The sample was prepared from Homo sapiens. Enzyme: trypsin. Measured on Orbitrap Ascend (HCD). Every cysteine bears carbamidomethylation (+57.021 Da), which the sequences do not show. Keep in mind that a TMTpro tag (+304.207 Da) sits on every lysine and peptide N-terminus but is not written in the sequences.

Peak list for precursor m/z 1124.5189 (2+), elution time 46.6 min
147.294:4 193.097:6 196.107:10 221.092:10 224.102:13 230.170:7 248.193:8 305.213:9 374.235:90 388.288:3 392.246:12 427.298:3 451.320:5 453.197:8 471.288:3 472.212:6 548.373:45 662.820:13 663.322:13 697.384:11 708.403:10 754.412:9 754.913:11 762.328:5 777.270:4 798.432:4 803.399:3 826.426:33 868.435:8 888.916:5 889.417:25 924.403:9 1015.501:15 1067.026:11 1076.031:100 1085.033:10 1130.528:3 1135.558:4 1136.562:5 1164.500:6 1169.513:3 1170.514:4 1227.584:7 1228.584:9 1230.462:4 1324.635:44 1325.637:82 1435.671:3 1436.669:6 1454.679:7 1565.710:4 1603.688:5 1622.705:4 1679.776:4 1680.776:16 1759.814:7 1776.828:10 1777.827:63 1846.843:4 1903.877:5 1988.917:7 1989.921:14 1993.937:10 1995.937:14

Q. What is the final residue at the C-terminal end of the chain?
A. Lysine, symbol K.

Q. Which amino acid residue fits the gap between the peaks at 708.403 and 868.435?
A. Observed difference: 160.032. Matching residue: cysteine (C) with carbamidomethylation. Residue mass: 160.031.

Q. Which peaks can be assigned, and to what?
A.
y2	548.373
y8	1324.635
b5-H3PO4	826.426
y5	1015.501
y8++ M+1	663.322
y8++	662.820
b4-H3PO4	697.384
y12	1776.828
y3	708.403
intact tag	305.213
y7 M+1	1228.584
b5	924.403
y4	868.435
internal-PPEE	453.197
y7	1227.584
y12-NH3	1759.814
b1	472.212
y12++	888.916
b8-H3PO4 M+1	1136.562
y1	451.320
b8-H3PO4	1135.558
internal-PPDFCC	777.270
y11	1679.776
b2-H3PO4	471.288
y6	1130.528
y9-H2O	1435.671

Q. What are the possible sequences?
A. S(+79.97)PPEEPPDFCCPK (0.99)

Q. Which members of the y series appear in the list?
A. y1, y2, y3, y4, y5, y6, y7, y8, y11 and y12.

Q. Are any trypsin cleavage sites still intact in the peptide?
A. The peptide contains none.

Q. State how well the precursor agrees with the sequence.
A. A theoretical m/z of 1124.5192 puts the error at -0.3 ppm.